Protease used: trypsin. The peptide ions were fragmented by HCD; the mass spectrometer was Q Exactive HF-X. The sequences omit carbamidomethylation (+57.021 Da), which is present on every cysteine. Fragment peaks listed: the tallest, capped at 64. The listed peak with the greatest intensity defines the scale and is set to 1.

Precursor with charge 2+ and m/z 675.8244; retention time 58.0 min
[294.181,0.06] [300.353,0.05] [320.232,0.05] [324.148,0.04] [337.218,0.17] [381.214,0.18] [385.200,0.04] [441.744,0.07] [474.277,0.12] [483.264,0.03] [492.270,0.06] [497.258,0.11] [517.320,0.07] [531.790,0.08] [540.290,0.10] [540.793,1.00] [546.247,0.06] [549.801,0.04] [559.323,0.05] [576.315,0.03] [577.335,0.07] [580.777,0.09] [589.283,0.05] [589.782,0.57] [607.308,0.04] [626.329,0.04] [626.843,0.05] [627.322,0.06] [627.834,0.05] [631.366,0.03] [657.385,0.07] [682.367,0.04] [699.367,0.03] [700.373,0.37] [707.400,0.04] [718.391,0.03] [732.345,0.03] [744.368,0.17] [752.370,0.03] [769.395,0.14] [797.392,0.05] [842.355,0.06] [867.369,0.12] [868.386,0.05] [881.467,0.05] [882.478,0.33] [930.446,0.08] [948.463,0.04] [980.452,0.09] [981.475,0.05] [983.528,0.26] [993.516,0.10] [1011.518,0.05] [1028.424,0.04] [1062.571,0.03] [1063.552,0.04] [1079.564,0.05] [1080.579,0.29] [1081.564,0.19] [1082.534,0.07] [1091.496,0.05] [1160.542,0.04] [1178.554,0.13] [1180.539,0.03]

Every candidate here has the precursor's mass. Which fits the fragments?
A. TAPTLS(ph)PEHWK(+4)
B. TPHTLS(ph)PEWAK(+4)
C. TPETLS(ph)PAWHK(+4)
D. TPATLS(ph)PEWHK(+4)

Answer: A

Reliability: 99%
Fragment annotation:
mz,ion
324.15,internal HW
337.22,y2
385.20,y6-H3PO4 2+
441.74,y7-H3PO4 2+
474.28,y3
492.27,y8-H3PO4 2+
540.79,y9-H3PO4 2+
576.32,y10-H3PO4 2+
580.78,y9-H2O 2+
589.78,y9 2+
682.37,y5-H2O
700.37,y5
769.40,y6-H3PO4
867.37,y6
882.48,y7-H3PO4
980.45,y7
983.53,y8-H3PO4
1080.58,y9-H3PO4
1160.54,y9-H2O
1178.55,y9